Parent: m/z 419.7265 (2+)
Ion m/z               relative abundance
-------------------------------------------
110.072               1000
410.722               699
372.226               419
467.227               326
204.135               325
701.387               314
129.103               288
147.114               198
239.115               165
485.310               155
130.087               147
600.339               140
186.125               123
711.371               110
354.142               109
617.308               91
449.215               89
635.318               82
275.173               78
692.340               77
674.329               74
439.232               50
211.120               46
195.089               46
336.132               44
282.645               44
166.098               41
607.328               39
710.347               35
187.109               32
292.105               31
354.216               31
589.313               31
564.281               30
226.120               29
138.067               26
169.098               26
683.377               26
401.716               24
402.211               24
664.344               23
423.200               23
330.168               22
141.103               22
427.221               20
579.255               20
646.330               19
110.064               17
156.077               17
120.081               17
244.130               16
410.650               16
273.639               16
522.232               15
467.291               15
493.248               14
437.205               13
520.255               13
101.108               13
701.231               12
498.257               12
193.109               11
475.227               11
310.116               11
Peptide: HTDLPAGK 0.99
Mods: none | Molecular formula: C36H59N11O12 | Calculated monoisotopic mass: 837.4345 Da | Error: +4.7 ppm | Backbone bonds with an ion: 7 of 7 | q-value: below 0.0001 | Order not fixed by the main ion series: none
Marked peaks:
ion	m/z
immonium H	110.072
parent-H2O^2+	410.722
y4	372.226
b4	467.227
y2	204.135
y7	701.387
y1-H2O	129.103
y1	147.114
b2	239.115
y5	485.310
y1-NH3	130.087
y6	600.339
y2-H2O	186.125
b3	354.142
b6-H2O	617.308
b4-H2O	449.215
b6	635.318
y3	275.173
b7	692.340
b7-H2O	674.329
a4	439.232
a2	211.120
b3-H2O	336.132
b5^2+	282.645
y2-NH3	187.109
y4-H2O	354.216
b5	564.281
int(PAG)	226.120
int(PA)	169.098
y7-H2O	683.377
a7	664.344
int(TDL)	330.168
int(PA-CO)	141.103
int(TDLP)	427.221
b5-H2O^2+	273.639
immonium K	101.108

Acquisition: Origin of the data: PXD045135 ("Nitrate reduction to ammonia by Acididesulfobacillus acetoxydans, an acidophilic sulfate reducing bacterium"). Species sampled: Acididesulfobacillus acetoxydans. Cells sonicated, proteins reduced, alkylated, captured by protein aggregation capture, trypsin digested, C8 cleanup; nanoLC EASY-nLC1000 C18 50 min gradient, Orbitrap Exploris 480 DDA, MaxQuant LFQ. Proteolysis was carried out with trypsin. How were the spectra acquired? On Orbitrap Exploris 480, using HCD.